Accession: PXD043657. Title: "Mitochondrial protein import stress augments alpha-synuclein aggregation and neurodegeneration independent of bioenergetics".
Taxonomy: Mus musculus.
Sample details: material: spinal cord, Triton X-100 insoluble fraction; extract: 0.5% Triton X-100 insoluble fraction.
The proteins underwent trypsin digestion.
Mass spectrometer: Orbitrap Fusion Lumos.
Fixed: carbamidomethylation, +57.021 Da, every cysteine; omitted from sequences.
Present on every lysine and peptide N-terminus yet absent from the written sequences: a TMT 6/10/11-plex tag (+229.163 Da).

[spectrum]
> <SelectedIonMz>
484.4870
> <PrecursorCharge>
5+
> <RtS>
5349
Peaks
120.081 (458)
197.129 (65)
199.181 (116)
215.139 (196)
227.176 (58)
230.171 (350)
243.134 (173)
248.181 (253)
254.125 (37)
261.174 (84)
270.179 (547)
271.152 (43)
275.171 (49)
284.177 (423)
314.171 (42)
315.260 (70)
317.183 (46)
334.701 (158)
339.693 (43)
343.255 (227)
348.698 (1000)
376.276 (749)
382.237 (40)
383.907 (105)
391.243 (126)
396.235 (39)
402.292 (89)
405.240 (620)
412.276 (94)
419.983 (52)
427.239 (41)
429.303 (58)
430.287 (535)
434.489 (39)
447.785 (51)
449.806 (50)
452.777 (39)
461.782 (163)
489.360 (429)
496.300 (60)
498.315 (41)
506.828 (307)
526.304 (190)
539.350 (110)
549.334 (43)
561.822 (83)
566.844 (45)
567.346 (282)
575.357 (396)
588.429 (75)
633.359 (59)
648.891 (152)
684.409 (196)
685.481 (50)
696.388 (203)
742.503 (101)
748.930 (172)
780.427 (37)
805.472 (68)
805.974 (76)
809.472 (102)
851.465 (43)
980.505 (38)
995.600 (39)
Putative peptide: LSHELLEAFHNRGPVIK [99%]
Chemical formula: C105[13C]8H182N28[15N]2O28 | Error: +1.5 ppm | Intensity explained: 83% | Backbone bonds with an ion: 16 of 16 | Species: Mus musculus | Precursor neutral mass: 2417.399 Da | Stretches of unproven order: none
Explained peaks: 120.081 = immonium F; 197.129 = int PV; 199.181 = int LL-28; 215.139 = int EL-28; 227.176 = int LL; 230.171 = tag ion; 243.134 = int EL; 271.152 = int NR; 275.171 = b3-18^2+; 284.177 = b3^2+; 314.171 = int LEA; 315.260 = a1; 339.693 = b4-18^2+; 343.255 = b1; 348.698 = b4^2+; 376.276 = y1; 383.907 = y8^3+; 396.235 = b5-18^2+; 402.292 = a2; 405.240 = b5^2+; 412.276 = b2-18; 430.287 = b2; 449.806 = y6^2+; 452.777 = b6-18^2+; 461.782 = b6^2+; 489.360 = y2; 498.315 = y7-17^2+; 506.828 = y7^2+; 526.304 = b7^2+; 539.350 = a3; 549.334 = b3-18; 561.822 = b8^2+; 566.844 = y8-17^2+; 567.346 = b3; 575.357 = y8^2+; 588.429 = y3; 648.891 = y9^2+; 684.409 = y10^2+; 685.481 = y4; 696.388 = b4; 742.503 = y5; 748.930 = y11^2+; 805.472 = y12^2+; 805.974 = y12^2+ 13C; 809.472 = b5